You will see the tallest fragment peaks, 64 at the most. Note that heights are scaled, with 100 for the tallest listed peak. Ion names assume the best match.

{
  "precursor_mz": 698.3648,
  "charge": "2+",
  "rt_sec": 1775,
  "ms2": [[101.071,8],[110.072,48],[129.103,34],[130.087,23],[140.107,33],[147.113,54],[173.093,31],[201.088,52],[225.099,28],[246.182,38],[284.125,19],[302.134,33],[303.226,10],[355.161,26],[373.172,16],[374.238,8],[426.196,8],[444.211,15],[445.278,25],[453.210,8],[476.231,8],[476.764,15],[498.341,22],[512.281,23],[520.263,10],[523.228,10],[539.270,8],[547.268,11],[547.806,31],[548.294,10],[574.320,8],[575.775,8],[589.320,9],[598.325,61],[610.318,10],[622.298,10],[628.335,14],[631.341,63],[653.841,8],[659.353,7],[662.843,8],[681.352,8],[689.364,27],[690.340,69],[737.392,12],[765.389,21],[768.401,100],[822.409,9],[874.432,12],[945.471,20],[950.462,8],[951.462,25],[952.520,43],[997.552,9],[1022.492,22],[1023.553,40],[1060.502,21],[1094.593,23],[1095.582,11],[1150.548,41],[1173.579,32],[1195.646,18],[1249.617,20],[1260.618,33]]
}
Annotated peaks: {"y7+": 768.401, "y6+": 631.341, "y11++": 598.325, "y1+": 147.113, "b2+": 201.088, "immonium H": 110.072, "y8+": 952.520, "b11+": 1150.548, "y9+": 1023.553, "y2+": 246.182, "y1-H2O+": 129.103, "b3+": 302.134, "y10++": 547.806, "a2+": 173.093, "p-H2O++": 689.364, "b4-H2O+": 355.161, "b9+": 951.462, "y4+": 445.278, "y1-NH3+": 130.087, "y9++": 512.281, "y10+": 1094.593, "b10+": 1022.492, "b7+": 765.389, "b12+": 1249.617, "b3-H2O+": 284.125, "y11+": 1195.646, "b4+": 373.172, "y8++": 476.764, "b5+": 444.211, "b6+": 628.335, "a7+": 737.392, "b6-H2O+": 610.318, "y11-H2O++": 589.320, "b8+": 822.409, "b11++": 575.775, "y5+": 574.320, "b9++": 476.231, "y12++": 662.843, "immonium Q": 101.071, "y3+": 374.238, "b5-H2O+": 426.196, "y12-H2O++": 653.841}
Ranked matches: {"AETAAK(prop)HGEAQVK": "90%"}
Mods: propionylation on K6 | Formula: C59H98N18O21 | Theoretical neutral mass: 1394.7154 Da | Precursor error: -0.2 ppm | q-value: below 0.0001 | Stretches of unproven order: none

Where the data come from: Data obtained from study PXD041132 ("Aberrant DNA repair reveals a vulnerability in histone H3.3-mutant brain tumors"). Sample organism: Homo sapiens. Sample details: strain: U2OS; material: cells (histone gel bands from total extract). The proteins underwent trypsin digestion. Tandem mass spectra were obtained on Q Exactive HF by means of HCD fragmentation.